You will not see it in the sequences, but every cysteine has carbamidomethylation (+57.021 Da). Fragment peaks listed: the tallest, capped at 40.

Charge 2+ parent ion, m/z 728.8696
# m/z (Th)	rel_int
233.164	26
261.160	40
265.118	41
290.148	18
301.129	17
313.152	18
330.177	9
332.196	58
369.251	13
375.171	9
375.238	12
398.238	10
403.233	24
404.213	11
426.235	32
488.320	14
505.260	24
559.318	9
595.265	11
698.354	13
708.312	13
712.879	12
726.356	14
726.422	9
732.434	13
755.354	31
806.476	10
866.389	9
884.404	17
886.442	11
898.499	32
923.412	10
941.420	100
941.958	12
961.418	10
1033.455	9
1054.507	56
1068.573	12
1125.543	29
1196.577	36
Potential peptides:
- LFAALGESYTQEK [99%]
Modified residues: none | Chemical formula: C66H101N15O22 | Share of listed intensity explained: 63% | Residues whose order the peaks leave open: L1-F2, S8-Y9, Q11-K13
Ions assigned:
941.420 y8
332.196 b3
1054.507 y9
265.118 int YT
261.160 b2
1196.577 y11
755.354 y6
1125.543 y10
233.164 a2
505.260 y4
403.233 b4
290.148 int FAA
884.404 y7
375.238 a4
404.213 y3
923.412 y8-H2O
866.389 y7-H2O

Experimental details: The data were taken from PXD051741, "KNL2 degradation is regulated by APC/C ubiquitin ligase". The biological material was derived from Arabidopsis thaliana. Conditions of this sample: extract: IgG bead affinity purification, in-gel tryptic digest. Digestion: trypsin. The measurements were made on maXis.